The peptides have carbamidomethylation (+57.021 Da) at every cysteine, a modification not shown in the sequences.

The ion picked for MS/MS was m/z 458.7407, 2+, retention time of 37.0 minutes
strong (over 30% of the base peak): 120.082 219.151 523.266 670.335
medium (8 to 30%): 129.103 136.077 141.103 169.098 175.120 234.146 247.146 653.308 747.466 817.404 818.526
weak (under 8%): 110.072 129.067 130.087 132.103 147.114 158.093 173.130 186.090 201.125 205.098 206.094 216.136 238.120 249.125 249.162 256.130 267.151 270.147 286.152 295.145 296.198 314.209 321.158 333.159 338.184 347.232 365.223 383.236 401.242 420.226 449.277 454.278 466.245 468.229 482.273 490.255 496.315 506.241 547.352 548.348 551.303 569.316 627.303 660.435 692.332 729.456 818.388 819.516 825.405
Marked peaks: 175.12 [y1], 338.18 [y2], 466.25 [y3], 523.27 [y4], 670.34 [y5], 817.40 [y6], 247.15 [b2], 158.09 [y1-17], 321.16 [y2-17], 506.24 [y4-17], 653.31 [y5-17], 219.15 [a2], 186.09 [internal GQ], 205.10 [internal FG], 267.15 [internal FF-28], 295.15 [internal FF], 333.16 [internal FGQ], 120.08 [imm F], 136.08 [imm Y]
Possible identities:
1) VFFGQYR - firm, 99%
Modified residues: none; Chemical formula: C45H61N11O10; Error: +7.1 ppm; Explained intensity: 65%; Cleavages seen: 6 of 6; Protein match: Colipase-like protein 1 (CLPSL1, A2RUU4); Location: 75-81; Taxon: Homo sapiens

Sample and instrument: Biological source: Homo sapiens. Ions fragmented via HCD.